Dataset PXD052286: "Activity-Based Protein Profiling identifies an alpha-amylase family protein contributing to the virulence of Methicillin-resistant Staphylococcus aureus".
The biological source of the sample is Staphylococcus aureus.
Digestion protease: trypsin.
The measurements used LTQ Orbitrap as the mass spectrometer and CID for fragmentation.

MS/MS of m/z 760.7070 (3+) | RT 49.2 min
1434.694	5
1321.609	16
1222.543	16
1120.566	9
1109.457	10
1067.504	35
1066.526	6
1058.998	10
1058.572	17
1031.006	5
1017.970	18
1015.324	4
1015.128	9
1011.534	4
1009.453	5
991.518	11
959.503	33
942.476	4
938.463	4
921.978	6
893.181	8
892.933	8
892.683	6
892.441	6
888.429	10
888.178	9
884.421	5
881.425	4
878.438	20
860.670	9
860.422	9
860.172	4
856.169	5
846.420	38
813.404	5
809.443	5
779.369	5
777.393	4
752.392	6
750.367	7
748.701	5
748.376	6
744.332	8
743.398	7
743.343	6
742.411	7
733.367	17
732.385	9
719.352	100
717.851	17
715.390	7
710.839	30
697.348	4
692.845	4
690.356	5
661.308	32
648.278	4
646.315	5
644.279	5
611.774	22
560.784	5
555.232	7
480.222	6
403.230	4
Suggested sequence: QDMSQFGDSLLVINDEEIVK
Probability correct: 90%
Theoretical neutral mass: 2279.0991 Da
Residues whose order the peaks leave open: Q1-L10, N14-K20
Labelled peaks: [(846.42, "y7"), (959.50, "y8 +I"), (1058.57, "y9 +V"), (1109.46, "b10"), (1222.54, "b11 +L"), (1321.61, "b12 +V"), (1434.69, "b13 +I"), (942.48, "y8-NH3")]